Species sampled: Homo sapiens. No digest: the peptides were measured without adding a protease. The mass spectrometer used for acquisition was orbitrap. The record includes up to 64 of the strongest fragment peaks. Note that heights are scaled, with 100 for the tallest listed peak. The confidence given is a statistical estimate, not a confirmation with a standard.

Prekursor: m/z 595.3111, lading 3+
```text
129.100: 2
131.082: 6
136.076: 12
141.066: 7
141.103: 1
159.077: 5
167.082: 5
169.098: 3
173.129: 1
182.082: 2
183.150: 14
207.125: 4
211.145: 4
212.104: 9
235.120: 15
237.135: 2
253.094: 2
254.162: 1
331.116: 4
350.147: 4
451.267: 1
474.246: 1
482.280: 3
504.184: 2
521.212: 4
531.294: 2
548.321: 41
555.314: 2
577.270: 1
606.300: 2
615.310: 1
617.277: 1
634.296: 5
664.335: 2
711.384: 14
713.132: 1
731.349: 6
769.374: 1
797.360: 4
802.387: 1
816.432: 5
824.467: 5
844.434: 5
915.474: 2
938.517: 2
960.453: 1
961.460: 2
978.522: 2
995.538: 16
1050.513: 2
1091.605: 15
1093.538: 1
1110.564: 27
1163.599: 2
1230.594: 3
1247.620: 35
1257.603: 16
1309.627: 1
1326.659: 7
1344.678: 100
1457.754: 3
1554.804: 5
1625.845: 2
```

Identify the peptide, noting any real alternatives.
ASAPIPHDGNLYPRLY
P(correct): 99%

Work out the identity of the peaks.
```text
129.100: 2 [none]
131.082: 6 [a2]
136.076: 12 [Imm-Y]
141.066: 7 [b2-18]
141.103: 1 [internal-AP-28]
159.077: 5 [b2]
167.082: 5 [none]
169.098: 3 [internal-AP]
173.129: 1 [none]
182.082: 2 [y1]
183.150: 14 [internal-PI-28]
207.125: 4 [internal-PH-28]
211.145: 4 [internal-PI]
212.104: 9 [b3-18]
235.120: 15 [internal-PH]
237.135: 2 [none]
253.094: 2 [internal-HD]
254.162: 1 [internal-PR]
331.116: 4 [none]
350.147: 4 [internal-PHD]
451.267: 1 [y3]
474.246: 1 [none]
482.280: 3 [none]
504.184: 2 [none]
521.212: 4 [internal-PHDGN]
531.294: 2 [y4-17]
548.321: 41 [y4]
555.314: 2 [none]
577.270: 1 [none]
606.300: 2 [none]
615.310: 1 [y10-18^2]
617.277: 1 [none]
634.296: 5 [internal-PHDGNL]
664.335: 2 [y11-17^2]
711.384: 14 [y5]
713.132: 1 [none]
731.349: 6 [none]
769.374: 1 [none]
797.360: 4 [none]
802.387: 1 [none]
816.432: 5 [none]
824.467: 5 [y6]
844.434: 5 [none]
915.474: 2 [none]
938.517: 2 [y7]
960.453: 1 [b10]
961.460: 2 [none]
978.522: 2 [y8-17]
995.538: 16 [y8]
1050.513: 2 [none]
1091.605: 15 [none]
1093.538: 1 [y9-17]
1110.564: 27 [y9]
1163.599: 2 [none]
1230.594: 3 [y10-17]
1247.620: 35 [y10]
1257.603: 16 [none]
1309.627: 1 [none]
1326.659: 7 [y11-18]
1344.678: 100 [y11]
1457.754: 3 [y12]
1554.804: 5 [y13]
1625.845: 2 [y14]
```

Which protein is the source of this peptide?
Syntenin-1 (SDCBP, O00560), residues 35 to 50.

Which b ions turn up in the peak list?
b2 and b10.

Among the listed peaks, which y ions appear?
y1, y3, y4, y5, y6, y7, y8, y9, y10, y11, y12, y13 and y14.